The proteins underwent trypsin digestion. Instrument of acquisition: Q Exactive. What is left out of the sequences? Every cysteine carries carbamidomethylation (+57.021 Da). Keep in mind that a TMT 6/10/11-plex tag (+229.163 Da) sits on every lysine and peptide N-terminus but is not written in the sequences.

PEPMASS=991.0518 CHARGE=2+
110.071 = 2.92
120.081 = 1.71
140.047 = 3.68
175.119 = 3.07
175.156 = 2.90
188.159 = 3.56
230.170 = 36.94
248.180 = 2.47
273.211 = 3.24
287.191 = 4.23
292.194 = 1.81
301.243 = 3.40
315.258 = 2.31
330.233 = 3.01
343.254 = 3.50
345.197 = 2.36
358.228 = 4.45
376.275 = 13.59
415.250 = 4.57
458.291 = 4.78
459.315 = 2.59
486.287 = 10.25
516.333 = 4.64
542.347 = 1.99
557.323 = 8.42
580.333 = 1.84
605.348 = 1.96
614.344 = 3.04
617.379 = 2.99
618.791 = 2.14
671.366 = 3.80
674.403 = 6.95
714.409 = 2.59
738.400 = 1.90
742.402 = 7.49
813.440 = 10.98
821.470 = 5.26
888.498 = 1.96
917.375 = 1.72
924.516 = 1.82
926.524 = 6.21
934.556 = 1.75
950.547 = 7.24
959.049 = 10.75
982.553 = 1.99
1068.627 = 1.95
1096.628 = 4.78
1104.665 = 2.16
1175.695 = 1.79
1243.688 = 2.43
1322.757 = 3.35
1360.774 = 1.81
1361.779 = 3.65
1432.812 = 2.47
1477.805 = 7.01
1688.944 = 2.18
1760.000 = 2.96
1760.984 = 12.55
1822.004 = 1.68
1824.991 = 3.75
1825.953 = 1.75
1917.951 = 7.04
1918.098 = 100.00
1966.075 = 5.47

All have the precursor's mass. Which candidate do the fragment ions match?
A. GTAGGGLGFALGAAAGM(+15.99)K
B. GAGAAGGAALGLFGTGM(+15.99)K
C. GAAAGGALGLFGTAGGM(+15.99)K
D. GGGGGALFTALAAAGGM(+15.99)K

Candidate B, GAGAAGGAALGLFGTGM(+15.99)K. Matches (b and y ions) = 3 for A, 15 for B, 6 for C and 3 for D.

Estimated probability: 0.99
Ions assigned: 230.170 [intact tag]; 376.275 [y1]; 813.440 [b9]; 959.049 [p-CH4SO^2+]; 486.287 [b4]; 557.323 [b5]; 742.402 [b8]; 1477.805 [y14-H2O]; 674.403 [y5-CH4SO]; 926.524 [b10]; 821.470 [y6-CH4SO]; 1096.628 [b12]; 458.291 [a4]; 516.333 [y3-CH4SO]; 415.250 [b3]; 358.228 [b2]; 287.191 [b1]; 671.366 [b7]; 614.344 [b6]; 330.233 [a2]; 617.379 [y4-CH4SO]; 714.409 [a8]; 459.315 [y2-CH4SO]; 1243.688 [b13]; 1104.665 [y9-CH4SO]; 1068.627 [a12]; 738.400 [y5]; 580.333 [y3]; 1360.774 [y13-CH4SO]; 1175.695 [y10-CH4SO]; 934.556 [y7-CH4SO]; 120.081 [imm(F)]